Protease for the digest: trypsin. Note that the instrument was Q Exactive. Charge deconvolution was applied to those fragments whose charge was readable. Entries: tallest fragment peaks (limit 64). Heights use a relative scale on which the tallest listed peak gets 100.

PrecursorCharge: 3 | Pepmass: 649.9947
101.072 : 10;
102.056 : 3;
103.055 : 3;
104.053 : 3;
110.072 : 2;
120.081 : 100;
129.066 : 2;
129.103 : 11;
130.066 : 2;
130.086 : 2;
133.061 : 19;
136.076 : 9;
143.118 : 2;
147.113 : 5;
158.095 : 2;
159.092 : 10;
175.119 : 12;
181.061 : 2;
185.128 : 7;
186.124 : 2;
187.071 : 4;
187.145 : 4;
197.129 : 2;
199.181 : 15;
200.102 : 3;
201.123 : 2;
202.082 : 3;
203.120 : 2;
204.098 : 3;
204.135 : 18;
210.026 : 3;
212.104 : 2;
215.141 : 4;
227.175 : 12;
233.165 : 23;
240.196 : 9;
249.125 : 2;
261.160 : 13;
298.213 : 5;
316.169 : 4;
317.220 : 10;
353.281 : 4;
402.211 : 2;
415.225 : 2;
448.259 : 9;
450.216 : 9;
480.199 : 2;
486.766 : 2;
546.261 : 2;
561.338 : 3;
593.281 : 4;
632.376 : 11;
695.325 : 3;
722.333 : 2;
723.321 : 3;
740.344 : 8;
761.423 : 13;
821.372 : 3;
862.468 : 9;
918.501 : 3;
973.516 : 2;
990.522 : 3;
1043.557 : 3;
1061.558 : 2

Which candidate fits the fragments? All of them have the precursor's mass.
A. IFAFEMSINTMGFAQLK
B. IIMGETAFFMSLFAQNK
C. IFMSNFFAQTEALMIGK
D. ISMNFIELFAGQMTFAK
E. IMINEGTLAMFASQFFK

Pick C, IFMSNFFAQTEALMIGK. Matched b and y ions per candidate: 2 for A, 3 for B, 13 for C, 3 for D and 1 for E.

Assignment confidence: 99%
Matched peaks: 101.072 immonium Q, 102.056 immonium E, 104.053 immonium M, 120.081 immonium F, 129.103 y1-18, 130.086 y1-17, 147.113 y1, 185.128 internal AL, 186.124 y2-18, 200.102 internal AQ, 202.082 internal SN, 204.135 y2, 233.165 a2, 261.160 b2, 316.169 internal ALM, 317.220 y3, 448.259 y4, 486.766 y9-18^2+, 561.338 y5, 593.281 b5, 632.376 y6, 722.333 b6-18, 723.321 b6-17, 740.344 b6, 761.423 y7, 862.468 y8, 973.516 y9-17, 990.522 y9, 1043.557 y10-18, 1061.558 y10